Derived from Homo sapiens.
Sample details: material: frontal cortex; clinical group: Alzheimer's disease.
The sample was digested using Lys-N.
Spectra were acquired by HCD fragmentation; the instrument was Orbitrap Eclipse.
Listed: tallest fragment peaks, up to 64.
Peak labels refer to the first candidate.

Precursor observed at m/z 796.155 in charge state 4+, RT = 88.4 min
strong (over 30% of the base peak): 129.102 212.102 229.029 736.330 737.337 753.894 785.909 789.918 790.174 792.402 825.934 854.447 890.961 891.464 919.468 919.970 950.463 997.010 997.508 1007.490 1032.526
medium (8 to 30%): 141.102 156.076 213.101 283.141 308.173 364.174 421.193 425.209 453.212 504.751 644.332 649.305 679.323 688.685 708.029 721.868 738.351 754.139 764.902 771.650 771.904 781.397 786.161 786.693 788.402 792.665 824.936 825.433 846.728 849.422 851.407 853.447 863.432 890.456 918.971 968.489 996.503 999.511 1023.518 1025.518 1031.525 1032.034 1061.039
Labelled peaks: y9+ (1007.49) | b2++ (129.10) | b16++ iso2 (825.93) | y6+ (736.33) | b17++ (890.46) | b16++ iso1 (825.43) | y7+ (849.42) | b20++ iso1 (1032.03) | y3+ (421.19) | y7++ (425.21) | b16++ (824.94) | y5+ (649.31) | y1+ (156.08) | b20++ (1031.53)
Candidate sequences:
  KKVADALTNAVAHVDDMPNALSALSDLH[Carbamidomethyl]AH 0.20
  KKVADALTNAVAHVDDMPNALSALSDLHAH[Carbamidomethyl] 0.10
  KKVADALTNAVAHVDDMPNALSALSD[Carbamidomethyl]LHAH 0.05
Observed mass: 3180.591 Da